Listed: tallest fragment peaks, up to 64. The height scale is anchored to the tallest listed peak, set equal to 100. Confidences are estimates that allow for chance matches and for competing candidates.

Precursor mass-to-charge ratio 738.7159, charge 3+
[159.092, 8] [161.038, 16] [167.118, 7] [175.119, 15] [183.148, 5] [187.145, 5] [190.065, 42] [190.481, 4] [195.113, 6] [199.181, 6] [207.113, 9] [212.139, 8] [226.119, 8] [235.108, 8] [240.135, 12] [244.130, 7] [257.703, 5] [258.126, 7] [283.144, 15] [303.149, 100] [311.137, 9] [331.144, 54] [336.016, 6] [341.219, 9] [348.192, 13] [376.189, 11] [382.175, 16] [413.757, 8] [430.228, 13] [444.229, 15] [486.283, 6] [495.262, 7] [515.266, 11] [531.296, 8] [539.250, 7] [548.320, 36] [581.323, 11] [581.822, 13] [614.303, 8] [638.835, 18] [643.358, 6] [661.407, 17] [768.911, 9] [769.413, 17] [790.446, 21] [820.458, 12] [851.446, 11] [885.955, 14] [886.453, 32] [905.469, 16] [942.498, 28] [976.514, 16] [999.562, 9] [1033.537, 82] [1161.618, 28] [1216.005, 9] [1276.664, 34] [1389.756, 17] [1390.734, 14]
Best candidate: [Carbamidomethyl]-C[Carbamidomethyl]LLAYFLDKGADELPYLR, 0.70
Matched peaks:
m/z 175.12: y1
m/z 190.07: a1
m/z 207.11: internal AY-CO
m/z 235.11: internal AY
m/z 244.13: internal DK
m/z 283.14: internal YF-CO
m/z 303.15: a2
m/z 311.14: internal YF
m/z 331.14: b2
m/z 348.19: internal LAY
m/z 376.19: internal FLD
m/z 382.18: internal AYF
m/z 444.23: b3
m/z 495.26: internal LAYF
m/z 515.27: b4
m/z 531.30: y4-NH3
m/z 539.25: internal YFLD
m/z 548.32: y4
m/z 581.32: y10 2+
m/z 581.82: y10 2+ isotope
m/z 638.84: y11 2+
m/z 661.41: y5
m/z 768.91: y13 2+
m/z 769.41: y13 2+ isotope
m/z 790.45: y6
m/z 885.96: y15 2+
m/z 905.47: y7
m/z 942.50: y16 2+
m/z 976.51: y8
m/z 1033.54: y9
m/z 1161.62: y10
m/z 1276.66: y11
m/z 1389.76: y12

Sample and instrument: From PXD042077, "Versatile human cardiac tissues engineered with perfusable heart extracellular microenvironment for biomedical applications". Origin (species): Sus scrofa domesticus. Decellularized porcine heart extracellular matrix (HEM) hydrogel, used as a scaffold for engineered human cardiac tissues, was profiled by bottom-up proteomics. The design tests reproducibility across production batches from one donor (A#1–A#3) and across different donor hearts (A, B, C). The sample: material: decellularized heart extracellular matrix hydrogel. The proteins had been digested by trypsin. Fragment spectra were generated by HCD and measured on Q Exactive HF.